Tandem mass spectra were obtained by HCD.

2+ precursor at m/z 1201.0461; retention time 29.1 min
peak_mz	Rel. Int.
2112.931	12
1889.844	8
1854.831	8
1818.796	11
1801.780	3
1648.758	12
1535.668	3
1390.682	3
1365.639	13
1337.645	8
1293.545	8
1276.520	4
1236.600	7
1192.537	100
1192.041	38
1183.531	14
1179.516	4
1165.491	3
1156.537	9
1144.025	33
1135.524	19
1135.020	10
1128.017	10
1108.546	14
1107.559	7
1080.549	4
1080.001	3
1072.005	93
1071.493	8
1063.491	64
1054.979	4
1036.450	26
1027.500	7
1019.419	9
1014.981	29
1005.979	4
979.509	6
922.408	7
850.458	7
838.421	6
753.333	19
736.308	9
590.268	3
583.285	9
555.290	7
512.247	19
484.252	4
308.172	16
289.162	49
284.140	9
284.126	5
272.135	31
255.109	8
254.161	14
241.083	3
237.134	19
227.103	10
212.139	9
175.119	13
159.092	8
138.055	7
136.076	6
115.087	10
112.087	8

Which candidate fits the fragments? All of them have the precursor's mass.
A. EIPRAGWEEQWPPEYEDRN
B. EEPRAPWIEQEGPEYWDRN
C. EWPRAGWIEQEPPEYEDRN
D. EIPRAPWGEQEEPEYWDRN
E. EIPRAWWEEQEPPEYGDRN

Choice B, EEPRAPWIEQEGPEYWDRN.

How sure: very high
Matched peaks:
1192.537 precursor-17^2+
1072.005 y(17)^2+
1063.491 y(17)-17^2+
289.162 y(2)
1192.041 precursor-18^2+
272.135 y(2)-17
1036.450 y(8)
512.247 b(4)
1135.524 b(18)^2+ iso1
753.333 y(5)
254.161 int PR
1108.546 b(9)
1365.639 b(11)
2112.931 b(17)
1648.758 b(14)
1818.796 y(14)
1135.020 b(18)^2+
1128.017 y(18)-17^2+
227.103 int EP
583.285 b(5)
284.140 int PW
736.308 y(5)-17
1019.419 y(8)-17
159.092 Imm-W
1293.545 y(10)
1337.645 a(11)
112.087 Imm-R-17
1889.844 y(15)
1236.600 b(10)
555.290 a(5)
979.509 b(8)
136.076 Imm-Y
284.126 int EGP
484.252 a(4)
1276.520 y(10)-17
1080.549 a(9)
1165.491 y(9)
241.083 b(2)-18
1535.668 y(12)
590.268 y(4)
1801.780 y(14)-17